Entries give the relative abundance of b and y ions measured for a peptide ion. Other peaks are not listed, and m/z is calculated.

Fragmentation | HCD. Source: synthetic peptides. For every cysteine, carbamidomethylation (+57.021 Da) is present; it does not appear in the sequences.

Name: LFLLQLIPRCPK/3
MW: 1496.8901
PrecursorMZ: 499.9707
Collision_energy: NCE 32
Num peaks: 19
147.1128 20 y1
244.1656 60 y2
261.1598 480 b2
329.1787 60 y5^2
374.2438 80 b3
385.7207 40 y6^2
404.1962 20 y3
442.2628 50 y7^2
506.2920 320 y8^2
560.2973 30 y4
562.8340 509 y9^2
615.3865 40 b5
619.3761 599 y10^2
657.3501 999 y5
692.9103 270 y11^2
770.4341 350 y6
883.5182 420 y7
1011.5768 240 y8
1124.6609 60 y9

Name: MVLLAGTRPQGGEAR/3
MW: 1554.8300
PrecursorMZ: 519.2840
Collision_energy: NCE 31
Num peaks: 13
175.1190 30 y1
231.1162 350 b2
246.1561 130 y2
344.2002 150 b3
435.7307 10 y8^2
457.2843 20 b4
486.2545 30 y9^2
514.7653 420 y10^2
550.2838 909 y11^2
606.8258 659 y12^2
663.3679 999 y13^2
712.9020 120 y14^2
714.3529 50 y7

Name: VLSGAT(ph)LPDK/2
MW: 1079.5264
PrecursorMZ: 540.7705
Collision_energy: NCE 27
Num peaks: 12
147.1128 80 y1
213.1598 460 b2
262.1397 10 y2
300.1918 60 b3
359.1925 220 y3
434.6942 120 y8^2
472.2766 80 y4
653.2906 10 y5
724.3277 20 y6
781.3492 140 y7
868.3812 999 y8
981.4653 90 y9

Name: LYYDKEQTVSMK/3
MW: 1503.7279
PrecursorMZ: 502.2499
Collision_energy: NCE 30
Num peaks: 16
147.1128 190 y1
277.1547 120 b2
278.1533 90 y2
365.1853 230 y3
440.2180 10 b3
464.2537 50 y4
475.7524 330 y8^2
533.2659 290 y9^2
565.3014 100 y5
614.7975 999 y10^2
693.3600 150 y6
696.3292 509 y11^2
822.4026 280 y7
950.4976 130 y8
1065.5245 140 y9
1228.5878 10 y10

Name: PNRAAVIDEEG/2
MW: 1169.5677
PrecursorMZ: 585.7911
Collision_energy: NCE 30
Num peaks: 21
205.0819 240 y2
212.1030 30 b2
255.6428 40 b5^2
305.1770 160 b6^2
334.1245 70 y3
361.7190 110 b7^2
368.2041 70 b3
419.2325 999 b8^2
439.2412 50 b4
449.1514 70 y4
483.7538 480 b9^2
510.2783 270 b5
548.2751 220 b10^2
562.2355 50 y5
609.3467 909 b6
661.3039 10 y6
722.4308 949 b7
837.4577 829 b8
959.4792 10 y9
966.5003 769 b9
1073.5222 30 y10

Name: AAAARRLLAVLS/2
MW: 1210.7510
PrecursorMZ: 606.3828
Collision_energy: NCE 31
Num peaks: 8
106.0499 40 y1
219.1339 120 y2
299.1826 80 b6^2
355.7246 40 b7^2
412.2667 80 b8^2
447.7852 80 b9^2
497.3195 360 b10^2
553.8615 999 b11^2

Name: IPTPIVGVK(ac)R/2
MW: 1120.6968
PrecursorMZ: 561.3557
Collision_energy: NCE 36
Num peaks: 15
175.1190 70 y1
211.1441 390 b2
312.1918 120 b3
345.2245 40 y2
405.7634 410 y7^2
409.2445 30 b4
444.2929 40 y3
456.2873 60 y8^2
501.3144 440 y4
504.8137 20 y9^2
600.3828 659 y5
713.4669 190 y6
810.5196 999 y7
911.5673 300 y8
1008.6201 120 y9

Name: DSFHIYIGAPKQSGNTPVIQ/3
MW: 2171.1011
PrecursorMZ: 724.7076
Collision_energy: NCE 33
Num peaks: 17
147.0764 999 y1
260.1605 519 y2
456.2816 90 y4
467.2269 20 b8^2
487.1936 380 b4
600.2776 300 b5
679.3486 10 b12^2
751.3754 10 b14^2
763.3409 180 b6
808.3968 60 b15^2
858.9207 40 b16^2
876.4250 120 b7
907.4470 20 b17^2
933.4465 60 b8
943.4843 20 y9
956.9813 30 b18^2
1004.4836 120 b9